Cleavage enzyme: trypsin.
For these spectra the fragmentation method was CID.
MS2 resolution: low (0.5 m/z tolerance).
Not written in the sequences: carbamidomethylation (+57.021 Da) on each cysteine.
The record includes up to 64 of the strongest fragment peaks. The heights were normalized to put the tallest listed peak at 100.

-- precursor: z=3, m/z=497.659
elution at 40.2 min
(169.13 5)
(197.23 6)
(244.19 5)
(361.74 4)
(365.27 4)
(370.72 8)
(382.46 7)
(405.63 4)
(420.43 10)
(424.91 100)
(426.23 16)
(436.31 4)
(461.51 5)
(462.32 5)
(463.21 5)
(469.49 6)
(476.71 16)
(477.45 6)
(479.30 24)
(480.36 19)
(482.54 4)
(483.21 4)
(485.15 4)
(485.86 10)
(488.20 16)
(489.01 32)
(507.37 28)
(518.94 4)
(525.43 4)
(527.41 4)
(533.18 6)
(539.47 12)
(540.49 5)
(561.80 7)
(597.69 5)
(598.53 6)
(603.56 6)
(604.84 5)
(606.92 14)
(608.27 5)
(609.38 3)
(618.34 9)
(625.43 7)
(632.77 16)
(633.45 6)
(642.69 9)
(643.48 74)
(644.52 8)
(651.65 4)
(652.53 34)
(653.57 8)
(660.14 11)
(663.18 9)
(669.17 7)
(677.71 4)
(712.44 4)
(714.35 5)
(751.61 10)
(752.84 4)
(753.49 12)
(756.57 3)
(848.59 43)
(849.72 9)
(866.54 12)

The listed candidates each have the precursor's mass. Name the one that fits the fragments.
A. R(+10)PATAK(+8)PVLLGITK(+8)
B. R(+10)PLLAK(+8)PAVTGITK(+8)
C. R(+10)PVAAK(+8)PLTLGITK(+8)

A.

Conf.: 99%
Labelled peaks: 426.23 [y4], 539.47 [y5], 652.53 [y6], 751.61 [y7], 848.59 [y8], 424.91 [y8(2+)], 663.18 [y13(2+)], 436.31 [b4], 507.37 [b5], 643.48 [b6], 370.72 [b7(2+)], 420.43 [b8(2+)], 476.71 [b9(2+)], 618.34 [b12(2+)], 669.17 [b13(2+)], 625.43 [b6-H2O], 660.14 [b13-H2O(2+)], 540.49 [y5 isotope], 644.52 [b6 isotope], 653.57 [y6 isotope], 849.72 [y8 isotope]